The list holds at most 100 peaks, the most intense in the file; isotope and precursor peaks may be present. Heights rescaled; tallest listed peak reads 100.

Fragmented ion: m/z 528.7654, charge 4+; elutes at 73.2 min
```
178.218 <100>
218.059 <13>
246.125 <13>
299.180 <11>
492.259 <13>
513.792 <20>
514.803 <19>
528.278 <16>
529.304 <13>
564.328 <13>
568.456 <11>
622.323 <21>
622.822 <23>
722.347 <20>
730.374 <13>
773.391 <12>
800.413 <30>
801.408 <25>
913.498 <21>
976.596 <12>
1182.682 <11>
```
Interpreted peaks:
800.413,y8
913.498,y9
513.792,y10(2+)
622.323,y12(2+)
722.347,b6
622.822,y12(2+) isotope
Shortlist:
1) FK(+114.04)TSSGFGC(+57.02)ILAHSMGLGK - 90%
Chemical formula: C92H146N26O27S2; Calculated monoisotopic mass: 2111.0292 Da; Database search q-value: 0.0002; Protein match: Helicase ARIP4 (RAD54L2, Q9Y4B4); Location: 293-311; Taxon: Homo sapiens; Precursor neutral mass: 2111.032 Da; Order taken from the database: F1-G6, G8-C9, A12-K19

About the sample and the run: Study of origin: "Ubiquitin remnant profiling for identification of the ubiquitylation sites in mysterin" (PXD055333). The specimen is from Homo sapiens. Sample conditions: strain: HEK293T; material: cells; genotype: mysterin RING finger and ATPase mutant (H4014N/K2426A/K2775A) overexpression; extract: K-ε-GG ubiquitin remnant peptide enrichment. Proteolysis was carried out with trypsin. Fragmentation by HCD; spectra measured on Orbitrap Fusion Lumos.